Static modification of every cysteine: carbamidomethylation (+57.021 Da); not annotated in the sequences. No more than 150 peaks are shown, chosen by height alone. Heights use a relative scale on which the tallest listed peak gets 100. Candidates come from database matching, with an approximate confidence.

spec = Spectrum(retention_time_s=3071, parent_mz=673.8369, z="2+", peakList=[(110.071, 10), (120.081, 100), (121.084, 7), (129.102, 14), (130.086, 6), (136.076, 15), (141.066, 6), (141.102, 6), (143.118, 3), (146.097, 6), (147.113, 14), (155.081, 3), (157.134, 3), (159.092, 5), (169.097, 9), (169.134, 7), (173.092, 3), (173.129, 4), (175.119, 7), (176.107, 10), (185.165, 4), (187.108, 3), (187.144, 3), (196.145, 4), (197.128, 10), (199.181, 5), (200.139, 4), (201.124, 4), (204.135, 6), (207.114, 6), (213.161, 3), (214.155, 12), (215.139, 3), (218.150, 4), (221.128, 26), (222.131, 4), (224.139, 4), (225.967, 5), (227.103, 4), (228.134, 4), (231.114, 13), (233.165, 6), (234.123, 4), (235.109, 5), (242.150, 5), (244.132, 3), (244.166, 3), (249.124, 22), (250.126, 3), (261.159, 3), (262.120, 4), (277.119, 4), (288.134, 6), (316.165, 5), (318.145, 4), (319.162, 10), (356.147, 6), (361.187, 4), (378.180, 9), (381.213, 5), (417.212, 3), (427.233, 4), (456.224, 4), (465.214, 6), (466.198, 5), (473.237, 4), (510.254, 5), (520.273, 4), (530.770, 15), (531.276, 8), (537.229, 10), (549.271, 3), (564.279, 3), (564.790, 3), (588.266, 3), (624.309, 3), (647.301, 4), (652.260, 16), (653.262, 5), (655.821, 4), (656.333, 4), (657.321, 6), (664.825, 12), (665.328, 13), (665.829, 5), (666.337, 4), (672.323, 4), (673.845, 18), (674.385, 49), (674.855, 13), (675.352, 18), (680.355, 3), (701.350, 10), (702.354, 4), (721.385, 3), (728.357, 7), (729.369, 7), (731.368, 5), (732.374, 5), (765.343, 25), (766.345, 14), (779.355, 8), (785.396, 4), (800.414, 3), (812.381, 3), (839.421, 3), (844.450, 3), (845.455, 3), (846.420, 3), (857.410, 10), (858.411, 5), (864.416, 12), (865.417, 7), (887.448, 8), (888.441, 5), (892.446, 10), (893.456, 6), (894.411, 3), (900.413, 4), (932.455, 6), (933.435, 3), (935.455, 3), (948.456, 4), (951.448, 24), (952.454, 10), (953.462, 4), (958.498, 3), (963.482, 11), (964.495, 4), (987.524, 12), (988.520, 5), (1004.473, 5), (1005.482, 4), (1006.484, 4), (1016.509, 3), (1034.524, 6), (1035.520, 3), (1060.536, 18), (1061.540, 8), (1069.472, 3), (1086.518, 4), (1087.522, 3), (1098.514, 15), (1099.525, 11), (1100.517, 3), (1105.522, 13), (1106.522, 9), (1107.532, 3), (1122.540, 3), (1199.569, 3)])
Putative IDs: {"QLTFEAFEYAK": 0.99}
Calculated mass: 1345.6554 Da; Precursor mass error: +2.8 ppm; Matched intensity: 27%; Bond coverage: 9 of 10; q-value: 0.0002; Precursor neutral mass: 1345.659 Da
Identified fragments: 147.113 [y1] | 218.150 [y2] | 381.213 [y3] | 510.254 [y4] | 657.321 [y5] | 728.357 [y6] | 857.410 [y7] | 1004.473 [y8] | 1105.522 [y9] | 242.150 [b2] | 129.102 [y1-H2O] | 130.086 [y1-NH3] | 200.139 [y2-H2O] | 201.124 [y2-NH3] | 224.139 [b2-H2O] | 473.237 [b4-NH3] | 948.456 [b8-H2O] | 214.155 [a2] | 664.825 [prec-H2O++] | 665.328 [prec-NH3++] | 120.081 [imm(F)] | 136.076 [imm(Y)] | 121.084 [imm(F) iso1] | 665.829 [prec-NH3++ iso1] | 666.337 [prec-NH3++ iso2] | 858.411 [y7 iso1] | 1005.482 [y8 iso1] | 1006.484 [y8 iso2] | 1106.522 [y9 iso1] | 1107.532 [y9 iso2]

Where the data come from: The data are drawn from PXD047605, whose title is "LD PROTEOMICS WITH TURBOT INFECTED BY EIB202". Organism of origin: Scophthalmus maximus. The sample: material: liver lipid droplets; time: 48 hours post-injection; treatment: PBS injection (control). Enzymatic digestion was performed using trypsin. The fragmentation method was HCD, and the measurements were made on Q Exactive HF.